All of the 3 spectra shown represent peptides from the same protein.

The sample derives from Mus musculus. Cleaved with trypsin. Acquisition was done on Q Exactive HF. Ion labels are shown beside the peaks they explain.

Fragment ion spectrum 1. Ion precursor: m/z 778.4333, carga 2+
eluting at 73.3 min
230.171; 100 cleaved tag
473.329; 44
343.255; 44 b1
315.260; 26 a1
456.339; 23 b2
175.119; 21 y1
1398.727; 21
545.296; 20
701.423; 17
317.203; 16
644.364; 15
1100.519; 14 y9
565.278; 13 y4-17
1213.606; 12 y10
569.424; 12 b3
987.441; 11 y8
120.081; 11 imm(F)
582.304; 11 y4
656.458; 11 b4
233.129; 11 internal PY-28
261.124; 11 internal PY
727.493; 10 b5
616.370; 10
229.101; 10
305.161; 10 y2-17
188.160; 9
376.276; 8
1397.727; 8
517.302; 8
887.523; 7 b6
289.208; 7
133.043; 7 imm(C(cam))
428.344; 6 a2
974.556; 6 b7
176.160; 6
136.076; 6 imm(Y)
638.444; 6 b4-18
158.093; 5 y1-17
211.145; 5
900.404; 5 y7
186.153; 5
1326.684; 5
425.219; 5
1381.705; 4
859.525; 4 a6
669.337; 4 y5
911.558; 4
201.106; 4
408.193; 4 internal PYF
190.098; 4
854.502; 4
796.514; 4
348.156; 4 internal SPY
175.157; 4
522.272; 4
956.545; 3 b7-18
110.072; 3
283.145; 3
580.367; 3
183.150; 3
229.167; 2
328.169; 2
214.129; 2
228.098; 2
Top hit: [TMT6plex]-LILSAC[Carbamidomethyl]SPYFR (99%)
Likely co-fragmented peptide: [TMT6plex]-SPMVPLPMPK[TMT6plex] [z=2] - 376.28 is y1, 473.33 is y2, 545.30 is b3, 644.36 is b4, 701.42 is y4, 854.50 is b6, 911.56 is y6

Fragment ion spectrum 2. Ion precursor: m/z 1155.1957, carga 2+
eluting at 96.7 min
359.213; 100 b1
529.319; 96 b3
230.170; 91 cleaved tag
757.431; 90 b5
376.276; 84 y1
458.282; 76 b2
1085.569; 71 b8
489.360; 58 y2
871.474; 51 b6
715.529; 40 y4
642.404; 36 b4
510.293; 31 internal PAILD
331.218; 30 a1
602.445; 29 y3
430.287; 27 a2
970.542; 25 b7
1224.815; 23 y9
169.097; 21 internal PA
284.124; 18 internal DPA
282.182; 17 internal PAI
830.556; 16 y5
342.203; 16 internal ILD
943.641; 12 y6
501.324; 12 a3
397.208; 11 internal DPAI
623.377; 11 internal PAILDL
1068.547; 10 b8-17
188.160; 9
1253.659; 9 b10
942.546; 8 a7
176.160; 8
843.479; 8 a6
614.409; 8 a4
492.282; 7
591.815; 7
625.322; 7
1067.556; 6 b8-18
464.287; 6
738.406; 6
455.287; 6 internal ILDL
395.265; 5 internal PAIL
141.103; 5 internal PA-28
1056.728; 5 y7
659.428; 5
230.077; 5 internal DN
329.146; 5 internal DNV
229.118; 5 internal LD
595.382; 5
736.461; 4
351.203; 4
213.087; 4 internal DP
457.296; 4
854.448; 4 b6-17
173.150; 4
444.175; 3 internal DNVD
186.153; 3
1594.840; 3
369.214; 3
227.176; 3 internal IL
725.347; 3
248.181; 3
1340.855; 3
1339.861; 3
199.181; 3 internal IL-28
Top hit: [TMT6plex]-EVALDNVDPAILDLIIK[TMT6plex] (99%)

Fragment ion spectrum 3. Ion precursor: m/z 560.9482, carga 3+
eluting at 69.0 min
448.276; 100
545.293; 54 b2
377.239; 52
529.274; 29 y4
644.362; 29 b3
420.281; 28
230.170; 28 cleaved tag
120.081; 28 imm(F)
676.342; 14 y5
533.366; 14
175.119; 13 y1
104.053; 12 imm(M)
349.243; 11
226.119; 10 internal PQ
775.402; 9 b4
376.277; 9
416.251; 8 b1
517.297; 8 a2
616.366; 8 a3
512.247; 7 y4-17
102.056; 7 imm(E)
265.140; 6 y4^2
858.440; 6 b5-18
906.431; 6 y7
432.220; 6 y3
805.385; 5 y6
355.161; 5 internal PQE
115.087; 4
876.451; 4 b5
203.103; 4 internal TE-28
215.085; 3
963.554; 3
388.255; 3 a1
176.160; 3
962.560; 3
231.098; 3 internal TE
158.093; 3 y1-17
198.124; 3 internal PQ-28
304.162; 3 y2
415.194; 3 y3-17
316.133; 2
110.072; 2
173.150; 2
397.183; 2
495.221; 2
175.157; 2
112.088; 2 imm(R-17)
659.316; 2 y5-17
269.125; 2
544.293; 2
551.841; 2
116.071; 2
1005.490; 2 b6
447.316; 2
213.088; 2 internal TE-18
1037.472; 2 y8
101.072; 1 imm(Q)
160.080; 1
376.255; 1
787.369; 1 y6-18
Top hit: [TMT6plex]-WEVMTEFPQER (99%)

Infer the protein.
Kelch-like protein 41 (Klhl41, A2AUC9).

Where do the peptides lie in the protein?
LILSACSPYFR (49-59), EVALDNVDPAILDLIIK (73-89), WEVMTEFPQER (522-532).

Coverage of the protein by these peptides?
39 of 606 residues; coverage 6%.